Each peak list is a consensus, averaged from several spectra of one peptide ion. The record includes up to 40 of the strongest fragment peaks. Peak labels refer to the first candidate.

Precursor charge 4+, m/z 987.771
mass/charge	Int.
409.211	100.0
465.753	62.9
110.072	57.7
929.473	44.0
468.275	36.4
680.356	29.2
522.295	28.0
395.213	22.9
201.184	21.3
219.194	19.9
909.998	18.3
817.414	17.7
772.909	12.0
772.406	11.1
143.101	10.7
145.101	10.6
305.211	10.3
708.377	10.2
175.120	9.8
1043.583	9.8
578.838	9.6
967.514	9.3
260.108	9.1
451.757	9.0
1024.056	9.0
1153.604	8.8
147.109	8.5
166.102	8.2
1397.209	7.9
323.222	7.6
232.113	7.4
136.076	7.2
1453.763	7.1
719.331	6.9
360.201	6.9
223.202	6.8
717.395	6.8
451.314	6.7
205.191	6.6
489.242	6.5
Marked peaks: H immonium at 110.072; Y immonium at 136.076; y1+ at 175.120; int VC[+57.0215]-CO at 232.113; int VC[+57.0215] at 260.108; tag ion at 305.211; y3+ at 360.201; b4++ at 409.211; b5++ at 465.753; b1+ at 468.275; y4+ at 489.242; b6++ at 522.295; b7++ at 578.838; b3+ at 680.356; b10++ at 708.377; y6+ at 719.331; b11++ at 772.406; b11++ isotope at 772.909; b4+ at 817.414; y14++ at 909.998; y8+ at 929.473; y15++ at 967.514; y16++ at 1024.056; b6+ at 1043.583; y18++ at 1153.604
Candidate: [+304.2054]-YPDHLIIGSDQVC[+57.0215]VLDGEITGK[+304.2054]PLTEENAR 99%
Modifications: an iTRAQ 8-plex tag on the N-terminus, carbamidomethylation on C13 and an iTRAQ 8-plex tag on K22
Theoretical neutral mass: 3947.0560 Da
Protein: 7-methyl-GTP pyrophosphatase (yceF, P0A729)
Location: 60-89
Protein's organism: Escherichia coli
Residues the ladder does not order: P2-D3, G8-D10, C13-V14, G17-K22, P23-L24, T25-E26, N28-A29

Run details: Species: Escherichia coli. Fragmentation by HCD.